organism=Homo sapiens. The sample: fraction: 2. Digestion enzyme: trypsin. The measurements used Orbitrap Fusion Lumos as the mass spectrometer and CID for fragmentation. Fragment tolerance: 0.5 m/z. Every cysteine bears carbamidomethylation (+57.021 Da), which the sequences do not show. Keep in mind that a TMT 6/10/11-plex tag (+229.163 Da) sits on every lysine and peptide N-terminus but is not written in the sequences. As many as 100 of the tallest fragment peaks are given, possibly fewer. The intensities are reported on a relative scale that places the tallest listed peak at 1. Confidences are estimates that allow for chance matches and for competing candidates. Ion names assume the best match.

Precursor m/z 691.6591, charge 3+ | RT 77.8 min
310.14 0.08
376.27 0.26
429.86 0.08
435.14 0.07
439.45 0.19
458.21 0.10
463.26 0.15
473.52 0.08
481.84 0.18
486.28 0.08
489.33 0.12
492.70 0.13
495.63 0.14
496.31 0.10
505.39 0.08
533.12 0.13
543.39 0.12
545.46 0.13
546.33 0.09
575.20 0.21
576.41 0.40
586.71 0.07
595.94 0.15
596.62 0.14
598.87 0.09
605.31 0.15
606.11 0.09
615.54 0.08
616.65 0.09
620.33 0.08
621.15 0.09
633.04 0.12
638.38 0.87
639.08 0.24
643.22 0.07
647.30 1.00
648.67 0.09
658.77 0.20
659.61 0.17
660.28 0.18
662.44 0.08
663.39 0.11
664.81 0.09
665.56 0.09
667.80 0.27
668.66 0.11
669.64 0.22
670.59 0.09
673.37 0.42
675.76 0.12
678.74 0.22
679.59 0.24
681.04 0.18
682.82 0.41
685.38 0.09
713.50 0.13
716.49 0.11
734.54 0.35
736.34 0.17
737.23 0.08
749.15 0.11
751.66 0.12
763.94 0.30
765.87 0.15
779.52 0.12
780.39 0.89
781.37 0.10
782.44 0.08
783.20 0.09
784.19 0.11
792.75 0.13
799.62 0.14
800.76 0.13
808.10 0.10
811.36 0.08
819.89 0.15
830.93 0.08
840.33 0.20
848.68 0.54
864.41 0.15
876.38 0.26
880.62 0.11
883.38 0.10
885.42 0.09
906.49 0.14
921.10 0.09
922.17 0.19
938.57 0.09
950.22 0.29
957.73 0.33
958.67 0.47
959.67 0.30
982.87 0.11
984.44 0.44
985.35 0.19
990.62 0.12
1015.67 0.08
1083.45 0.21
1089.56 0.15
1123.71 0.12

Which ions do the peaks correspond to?
435.14 is y3 | 489.33 is b3 | 492.70 is y8 2+ | 545.46 is b8 2+ | 586.71 is b9-H2O 2+ | 595.94 is b9 2+ | 598.87 is y10 2+ | 621.15 is y5 | 647.30 is y11 2+ | 669.64 is b10 2+ | 736.34 is y6 | 737.23 is y6 isotope | 780.39 is b5 | 781.37 is b5 isotope | 819.89 is b13 2+ | 883.38 is y7 | 885.42 is b14 2+ | 950.22 is b15 2+ | 984.44 is y8 | 985.35 is y8 isotope | 990.62 is b7 | 1083.45 is y9 | 1089.56 is b8

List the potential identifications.
- AMGYQPLVTM[Oxidation]DDAMER, 0.99

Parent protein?
Sterol-4-alpha-carboxylate 3-dehydrogenase, decarboxylating (NSDHL, Q15738), residues 346 to 361.

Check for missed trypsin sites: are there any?
None present.

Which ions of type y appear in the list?
y3, y5, y6, y7, y8, y9, y10 and y11.